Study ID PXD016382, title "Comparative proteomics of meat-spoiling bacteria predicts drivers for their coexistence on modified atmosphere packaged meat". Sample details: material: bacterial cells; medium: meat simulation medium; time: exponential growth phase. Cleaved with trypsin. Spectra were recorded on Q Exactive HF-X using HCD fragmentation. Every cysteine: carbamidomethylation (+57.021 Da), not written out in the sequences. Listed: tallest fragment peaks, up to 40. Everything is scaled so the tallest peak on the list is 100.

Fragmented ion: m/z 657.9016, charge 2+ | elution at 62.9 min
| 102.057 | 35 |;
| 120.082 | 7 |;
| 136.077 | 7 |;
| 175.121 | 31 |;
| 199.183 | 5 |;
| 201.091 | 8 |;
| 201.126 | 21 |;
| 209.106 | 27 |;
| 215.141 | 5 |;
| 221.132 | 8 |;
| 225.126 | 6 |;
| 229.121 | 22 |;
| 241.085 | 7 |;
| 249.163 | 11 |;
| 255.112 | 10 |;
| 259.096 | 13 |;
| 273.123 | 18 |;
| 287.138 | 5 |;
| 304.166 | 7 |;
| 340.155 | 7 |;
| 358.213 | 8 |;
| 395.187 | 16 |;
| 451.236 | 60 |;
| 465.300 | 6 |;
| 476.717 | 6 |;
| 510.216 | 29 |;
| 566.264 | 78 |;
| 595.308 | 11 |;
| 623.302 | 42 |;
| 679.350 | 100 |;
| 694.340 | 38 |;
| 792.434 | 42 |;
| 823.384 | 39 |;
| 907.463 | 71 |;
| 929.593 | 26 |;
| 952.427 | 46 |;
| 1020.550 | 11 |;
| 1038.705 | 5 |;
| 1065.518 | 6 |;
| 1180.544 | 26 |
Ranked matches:
  GTNIPQLFAILK (0.60)
Peak annotations: imm(F) = 120.082, b3-18 = 255.112, b3 = 273.123, y8^2 = 465.300, y8 = 929.593